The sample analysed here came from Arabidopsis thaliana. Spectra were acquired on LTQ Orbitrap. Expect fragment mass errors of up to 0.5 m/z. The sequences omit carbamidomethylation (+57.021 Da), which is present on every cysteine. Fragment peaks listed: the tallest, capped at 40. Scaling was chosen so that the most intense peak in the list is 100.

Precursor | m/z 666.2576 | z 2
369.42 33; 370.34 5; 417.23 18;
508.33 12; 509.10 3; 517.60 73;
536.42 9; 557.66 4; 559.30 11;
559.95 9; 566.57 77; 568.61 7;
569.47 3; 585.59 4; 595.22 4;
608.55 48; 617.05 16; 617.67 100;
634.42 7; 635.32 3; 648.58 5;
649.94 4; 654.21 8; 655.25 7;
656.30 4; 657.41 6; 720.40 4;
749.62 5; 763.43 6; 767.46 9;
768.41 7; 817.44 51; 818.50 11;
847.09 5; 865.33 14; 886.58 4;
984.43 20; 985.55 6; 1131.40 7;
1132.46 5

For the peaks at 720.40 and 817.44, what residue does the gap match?
Gap 97.04: proline (P), residue mass 97.05.

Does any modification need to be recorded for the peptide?
Yes. What should be reported: oxidation on M3, phosphorylation on S4 and phosphorylation on S8.

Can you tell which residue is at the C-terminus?
That is arginine (R).

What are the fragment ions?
[(369.42, "y3"), (536.42, "y4"), (720.40, "y6"), (817.44, "y7"), (984.43, "y8"), (1131.40, "y9"), (566.57, "y9++"), (886.58, "y8-H3PO4"), (517.60, "y9-H3PO4++"), (417.23, "b4-H3PO4"), (865.33, "b8-H3PO4"), (617.67, "precursor-H3PO4++"), (657.41, "precursor-H2O++"), (370.34, "y3 isotope"), (818.50, "y7 isotope"), (985.55, "y8 isotope")]

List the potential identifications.
  TVM(+15.99)S(+79.97)PPSS(+79.97)PPR - 0.90
  TVM(+15.99)S(+79.97)PPS(+79.97)SPPR - 0.05

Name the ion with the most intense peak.
The ion precursor-H3PO4++ accounts for m/z 617.67: the whole peptide after loss of phosphoric acid.

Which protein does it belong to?
Phospholipase A I (PLA1, F4HX15), residues 1000 to 1010.

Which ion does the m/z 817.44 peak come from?
m/z 817.44, ion y7, the last 7 residues (PPSSPPR), charge 1+.